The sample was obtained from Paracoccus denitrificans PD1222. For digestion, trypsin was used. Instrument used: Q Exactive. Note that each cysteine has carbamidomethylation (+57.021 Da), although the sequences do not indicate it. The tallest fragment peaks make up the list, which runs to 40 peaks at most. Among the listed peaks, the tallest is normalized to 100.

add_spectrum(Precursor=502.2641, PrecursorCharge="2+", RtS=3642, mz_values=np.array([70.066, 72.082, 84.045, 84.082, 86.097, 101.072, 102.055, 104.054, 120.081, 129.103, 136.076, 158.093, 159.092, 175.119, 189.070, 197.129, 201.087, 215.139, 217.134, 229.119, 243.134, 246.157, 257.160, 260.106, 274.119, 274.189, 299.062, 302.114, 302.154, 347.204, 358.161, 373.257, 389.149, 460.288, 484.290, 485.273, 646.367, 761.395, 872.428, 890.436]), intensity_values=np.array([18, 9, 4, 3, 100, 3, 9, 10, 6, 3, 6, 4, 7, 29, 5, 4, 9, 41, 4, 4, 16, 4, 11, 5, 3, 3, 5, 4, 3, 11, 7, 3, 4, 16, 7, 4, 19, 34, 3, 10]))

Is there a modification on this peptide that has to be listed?
No modifications to list.

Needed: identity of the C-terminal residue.
R = arginine.

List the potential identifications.
LEDWLTAR - 99%

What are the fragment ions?
175.119 [y1], 246.157 [y2], 347.204 [y3], 460.288 [y4], 646.367 [y5], 761.395 [y6], 890.436 [y7], 243.134 [b2], 358.161 [b3], 158.093 [y1-17], 872.428 [y7-18], 215.139 [a2], 274.119 [internal DW-28], 302.114 [internal DW], 84.045 [imm. E-18], 86.097 [imm. L/I], 102.055 [imm. E], 159.092 [imm. W]

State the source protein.
SufBD protein (Pden_3967, A1B939), residues 434 to 441.

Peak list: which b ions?
b2 and b3.